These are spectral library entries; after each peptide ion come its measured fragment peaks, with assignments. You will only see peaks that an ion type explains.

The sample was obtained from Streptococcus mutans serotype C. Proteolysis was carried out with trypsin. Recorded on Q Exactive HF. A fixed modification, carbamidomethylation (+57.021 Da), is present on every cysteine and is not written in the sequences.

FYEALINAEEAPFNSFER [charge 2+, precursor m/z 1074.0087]
> 175.1188 | 13 <y1>
> 185.1284 | 3 <int. AL>
> 201.0869 | 8 <int. EA>
> 228.1343 | 2 <int. IN>
> 283.1441 | 32 <a2>
> 293.1140 | 8 <int. YE>
> 298.2136 | 3 <int. ALI>
> 304.1613 | 2 <y2>
> 311.1388 | 31 <b2>
> 314.1729 | 11 <int. EAL>
> 341.2198 | 2 <int. LIN>
> 359.1714 | 2 <int. PFN>
> 364.1507 | 23 <int. YEA>
> 440.1829 | 22 <b3>
> 451.2296 | 3 <y3>
> 477.2347 | 7 <int. YEAL>
> 511.2198 | 32 <b4>
> 538.2640 | 4 <y4>
> 596.3040 | 15 <a5>
> 624.3043 | 12 <b5>
> 652.3081 | 3 <y5>
> 722.3199 | 2 <int. PFNSFE>
> 799.3704 | 2 <y6>
> 879.3968 | 9 <y7-NH3>
> 896.4264 | 66 <y7>
> 967.4647 | 43 <y8>
> 1078.4912 | 2 <y9-H2O>
> 1096.5076 | 32 <y9>
> 1207.5461 | 5 <y10-H2O>
> 1225.5481 | 36 <y10>
> 1296.5815 | 39 <y11>
> 1393.6008 | 20 <y12-NH3>
> 1410.6277 | 100 <y12>
> 1506.6776 | 6 <y13-NH3>
> 1523.7156 | 59 <y13>
> 1636.8119 | 14 <y14>
> 1707.8340 | 11 <y15>
Reliability: 99%

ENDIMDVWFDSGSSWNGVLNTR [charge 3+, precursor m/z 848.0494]
> 175.1185 | 17 <y1>
> 226.0826 | 16 <b2-H2O>
> 276.1660 | 19 <y2>
> 334.1541 | 11 <int. WF>
> 341.1089 | 16 <b3-H2O>
> 359.1195 | 41 <b3>
> 390.2080 | 43 <y3>
> 454.1889 | 47 <b4-H2O>
> 503.2924 | 100 <y4>
> 602.3564 | 17 <y5>
> 659.3783 | 88 <y6>
> 700.2589 | 13 <b6-H2O>
> 756.3922 | 13 <y7-NH3>
> 773.4263 | 79 <y7>
> 817.3286 | 13 <b7>
> 942.4796 | 13 <y8-NH3>
> 959.5061 | 63 <y8>
> 1046.5217 | 47 <y9>
> 1133.5608 | 19 <y10>
> 1277.6215 | 16 <y12>
> 1392.6276 | 39 <y13>
Reliability: 99%

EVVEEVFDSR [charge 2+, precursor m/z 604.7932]
> 84.0450 | 15 <E-H2O immonium>
> 88.0397 | 4 <D immonium>
> 102.0554 | 11 <a1>
> 120.0810 | 13 <F immonium>
> 171.1492 | 8 <int. VV-CO>
> 175.1190 | 12 <y1>
> 199.1444 | 5 <int. VV>
> 201.1233 | 100 <a2>
> 211.1077 | 14 <b2-H2O>
> 229.1181 | 68 <b2>
> 245.1252 | 4 <y2-NH3>
> 259.0919 | 11 <int. EE>
> 262.1507 | 88 <y2>
> 310.1758 | 15 <b3-H2O>
> 328.1878 | 5 <b3>
> 340.1518 | 4 <int. VEE-H2O>
> 358.1605 | 18 <int. VEE>
> 377.1780 | 12 <y3>
> 457.2292 | 4 <b4>
> 507.2221 | 4 <y4-NH3>
> 524.2462 | 33 <y4>
> 623.3146 | 39 <y5>
> 734.3414 | 7 <y6-H2O>
> 752.3574 | 56 <y6>
> 863.3871 | 13 <y7-H2O>
> 881.3986 | 67 <y7>
> 980.4683 | 58 <y8>
Reliability: 99%

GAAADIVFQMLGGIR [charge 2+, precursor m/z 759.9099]
> 120.0808 | 15 <F immonium>
> 129.0656 | 17 <b2>
> 143.0813 | 6 <int. AA>
> 175.1189 | 9 <y1>
> 200.1031 | 32 <b3>
> 201.1238 | 5 <int. DI-CO>
> 229.1176 | 5 <int. DI>
> 243.1455 | 4 <a4>
> 258.1082 | 22 <int. AAD>
> 271.1406 | 7 <b4>
> 276.1337 | 4 <int. FQ>
> 300.1549 | 5 <int. ADI>
> 345.2242 | 7 <y3>
> 368.1557 | 5 <b5-H2O>
> 386.1670 | 19 <b5>
> 402.2463 | 25 <y4>
> 499.2486 | 6 <b6>
> 515.3262 | 13 <y5>
> 646.3676 | 21 <y6>
> 774.4263 | 31 <y7>
> 921.4952 | 100 <y8>
> 1020.5642 | 91 <y9>
> 1133.6532 | 28 <y10>
> 1248.6624 | 31 <y11>
> 1319.6993 | 7 <y12>
Reliability: 99%

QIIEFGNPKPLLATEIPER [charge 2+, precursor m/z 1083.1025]
> 175.1190 | 11 <y1>
> 214.1537 | 13 <a2>
> 224.1399 | 8 <b2-H2O>
> 226.1547 | 25 <int. PK>
> 242.1495 | 35 <b2>
> 355.2344 | 7 <b3>
> 401.2145 | 24 <y3>
> 467.2483 | 9 <b4-NH3>
> 484.2771 | 9 <b4>
> 514.3008 | 23 <y4>
> 744.3853 | 8 <y6>
> 815.4211 | 12 <y7>
> 841.4530 | 9 <y15++>
> 962.5208 | 8 <y17++>
> 1074.0789 | 10 <precursor-H2O++>
> 1074.5869 | 33 <precursor-NH3++>
> 1138.6464 | 100 <y10>
> 1266.7483 | 8 <y11>
> 1363.7983 | 97 <y12>
> 1477.8087 | 23 <y13>
> 1534.8458 | 28 <y14>
> 1681.9194 | 8 <y15>
> 1810.9366 | 23 <y16>
> 1924.0220 | 9 <y17>
Reliability: 99%

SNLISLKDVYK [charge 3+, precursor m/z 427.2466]
> 129.1022 | 100 <y1-H2O>
> 130.0864 | 41 <y1-NH3>
> 136.0755 | 47 <Y immonium>
> 147.1127 | 54 <y1>
> 185.0556 | 23 <b2-NH3>
> 202.0816 | 59 <b2>
> 310.1765 | 20 <y2>
> 343.1960 | 5 <int. KDV>
> 383.2285 | 48 <y6++>
> 409.2393 | 22 <y3>
> 444.2458 | 17 <int. SLKD>
> 483.2842 | 18 <y8++>
> 507.2474 | 7 <y4-NH3>
> 524.2703 | 26 <y4>
> 652.3676 | 44 <y5>
> 765.4485 | 8 <y6>
> 852.4775 | 77 <y7>
Reliability: 99%